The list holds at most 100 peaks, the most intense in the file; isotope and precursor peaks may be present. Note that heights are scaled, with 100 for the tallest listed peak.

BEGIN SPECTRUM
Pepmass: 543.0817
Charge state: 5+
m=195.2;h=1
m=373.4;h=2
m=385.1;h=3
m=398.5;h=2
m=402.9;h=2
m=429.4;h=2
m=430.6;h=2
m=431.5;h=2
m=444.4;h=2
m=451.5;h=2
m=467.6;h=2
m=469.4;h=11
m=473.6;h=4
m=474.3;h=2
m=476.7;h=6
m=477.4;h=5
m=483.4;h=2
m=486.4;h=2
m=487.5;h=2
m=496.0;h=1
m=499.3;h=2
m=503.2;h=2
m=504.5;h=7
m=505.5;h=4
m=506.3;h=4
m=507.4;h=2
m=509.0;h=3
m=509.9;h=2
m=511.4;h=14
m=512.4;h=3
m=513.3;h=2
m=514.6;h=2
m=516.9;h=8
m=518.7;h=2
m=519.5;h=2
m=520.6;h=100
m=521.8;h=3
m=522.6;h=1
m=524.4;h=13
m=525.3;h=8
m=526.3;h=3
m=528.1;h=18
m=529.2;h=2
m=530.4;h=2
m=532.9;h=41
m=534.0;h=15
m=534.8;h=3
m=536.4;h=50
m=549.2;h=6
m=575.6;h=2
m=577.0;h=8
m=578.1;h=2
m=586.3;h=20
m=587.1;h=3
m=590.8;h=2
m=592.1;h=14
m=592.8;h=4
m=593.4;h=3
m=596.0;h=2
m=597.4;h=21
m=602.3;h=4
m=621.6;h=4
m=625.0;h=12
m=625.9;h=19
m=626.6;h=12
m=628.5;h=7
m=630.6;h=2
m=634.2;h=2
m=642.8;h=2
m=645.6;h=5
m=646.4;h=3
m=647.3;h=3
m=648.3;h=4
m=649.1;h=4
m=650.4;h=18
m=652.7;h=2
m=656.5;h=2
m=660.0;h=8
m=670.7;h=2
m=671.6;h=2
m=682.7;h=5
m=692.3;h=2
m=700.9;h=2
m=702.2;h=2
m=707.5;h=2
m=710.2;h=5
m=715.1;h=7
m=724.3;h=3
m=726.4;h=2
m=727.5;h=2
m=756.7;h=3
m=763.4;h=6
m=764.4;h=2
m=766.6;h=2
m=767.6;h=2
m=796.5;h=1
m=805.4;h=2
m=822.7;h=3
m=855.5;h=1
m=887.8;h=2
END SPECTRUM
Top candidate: NPDSRPTAVELLEHPFIAGYDNKK, near certain
Mods: none
Molecular formula: C121H187N33O38
Theoretical neutral mass: 2710.3715 Da
Error: +0.2 ppm
Backbone bonds with an ion: 5 of 23
Measured neutral mass: 2710.372 Da
Assignments: {"724.3": "y6", "511.4": "y13(3+)", "592.1": "y15(3+)", "625.0": "y16(3+)", "520.6": "b14(3+)", "650.4": "y5-NH3 or b6-NH3"}

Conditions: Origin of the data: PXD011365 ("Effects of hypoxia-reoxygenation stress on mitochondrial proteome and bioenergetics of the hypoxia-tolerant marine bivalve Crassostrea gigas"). Sample origin: Magallana gigas. Conditions of this sample: material: gill mitochondria; extract: phosphoprotein-enriched mitochondrial proteins. The peptides result from digestion with trypsin. Expect fragment mass errors of up to 0.5 m/z.